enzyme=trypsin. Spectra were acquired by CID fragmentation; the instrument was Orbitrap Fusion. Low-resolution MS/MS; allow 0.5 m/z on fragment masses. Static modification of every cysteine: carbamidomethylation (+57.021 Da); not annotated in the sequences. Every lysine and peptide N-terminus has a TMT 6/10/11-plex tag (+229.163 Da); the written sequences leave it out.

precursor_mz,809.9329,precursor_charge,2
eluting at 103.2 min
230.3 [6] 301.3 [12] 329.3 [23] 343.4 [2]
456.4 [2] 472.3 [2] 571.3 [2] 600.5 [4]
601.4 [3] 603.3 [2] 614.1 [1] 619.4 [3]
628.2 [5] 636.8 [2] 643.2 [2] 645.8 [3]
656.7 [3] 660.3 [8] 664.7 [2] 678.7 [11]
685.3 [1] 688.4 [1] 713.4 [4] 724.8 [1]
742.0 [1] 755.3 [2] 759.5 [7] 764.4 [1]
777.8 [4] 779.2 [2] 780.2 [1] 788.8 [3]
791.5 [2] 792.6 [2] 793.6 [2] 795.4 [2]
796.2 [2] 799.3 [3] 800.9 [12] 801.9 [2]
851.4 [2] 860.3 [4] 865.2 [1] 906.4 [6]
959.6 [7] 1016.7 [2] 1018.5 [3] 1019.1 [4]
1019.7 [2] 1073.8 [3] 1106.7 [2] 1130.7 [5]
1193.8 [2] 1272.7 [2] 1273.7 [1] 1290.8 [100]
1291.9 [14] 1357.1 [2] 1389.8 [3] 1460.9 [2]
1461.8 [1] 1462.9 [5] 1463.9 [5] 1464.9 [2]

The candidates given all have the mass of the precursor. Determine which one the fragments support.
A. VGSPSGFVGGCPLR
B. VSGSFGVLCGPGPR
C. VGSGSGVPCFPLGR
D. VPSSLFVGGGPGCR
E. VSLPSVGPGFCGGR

Candidate D.

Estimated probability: 99%
Matched peaks: 1290.8 y13 | 329.3 b1 | 1291.9 y13 iso1 | 800.9 parent-H2O(2+) | 301.3 a1 | 660.3 y7 | 759.5 y8 | 959.6 b7 | 906.4 y9 | 1130.7 b10 | 600.5 b4 | 713.4 b5 | 645.8 y13(2+) | 1073.8 b9 | 1019.7 y10 | 472.3 y4-NH3 | 1106.7 y11 | 1016.7 b8 | 603.3 y6